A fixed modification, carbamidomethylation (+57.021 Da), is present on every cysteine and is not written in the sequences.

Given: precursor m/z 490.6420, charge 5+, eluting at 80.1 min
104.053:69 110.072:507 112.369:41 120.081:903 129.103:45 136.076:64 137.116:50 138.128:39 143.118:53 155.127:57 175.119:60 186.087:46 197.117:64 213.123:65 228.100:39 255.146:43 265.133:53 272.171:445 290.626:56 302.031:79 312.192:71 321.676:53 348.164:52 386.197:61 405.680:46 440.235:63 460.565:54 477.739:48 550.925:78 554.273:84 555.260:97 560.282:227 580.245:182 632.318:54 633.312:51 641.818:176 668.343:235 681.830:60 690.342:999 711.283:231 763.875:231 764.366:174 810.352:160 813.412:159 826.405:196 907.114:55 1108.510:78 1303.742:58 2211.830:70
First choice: LDAHGQAMVFPYHRPSPGSEPR (strong, 90%)
Monoisotopic mass: 2448.1757 Da
Matched intensity: 62%
From protein: Neurogenic locus notch homolog protein 3 (NOTCH3, Q9UM47)
Position in protein: 1547-1568
Organism: Homo sapiens
Residues the ladder does not order: L1-M8, H13-R14, P15-E20
Peak labels:
| m/z | ion |
|---|---|
| 175.119 | y(1) +R |
| 272.171 | y(2) +P |
| 826.405 | y(8) |
| 560.282 | y(10)^2 +HR |
| 641.818 | y(11)^2 +Y |
| 690.342 | y(12)^2 +P |
| 460.565 | y(12)^3 |
| 763.875 | y(13)^2 +F |
| 813.412 | y(14)^2 +V |
| 255.146 | y(2)-17 |
| 681.830 | y(12)-17^2 |
| 186.087 | GQ internal |
| 104.053 | immonium M |
| 110.072 | immonium H |
| 120.081 | immonium F |
| 136.076 | immonium Y |

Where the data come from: Taxonomy: Homo sapiens. Sample details: material: cultured cells; method: SILAC triplex (light, medium, heavy), Q Exactive HCD DDA; mixed cell types: embryonic stem cells, embryonic stem cell-derived MSC, bone marrow-derived MSC; extract: cytosolic protein fraction; fraction: 9. The proteins were cleaved with trypsin. Method used for fragmentation: HCD.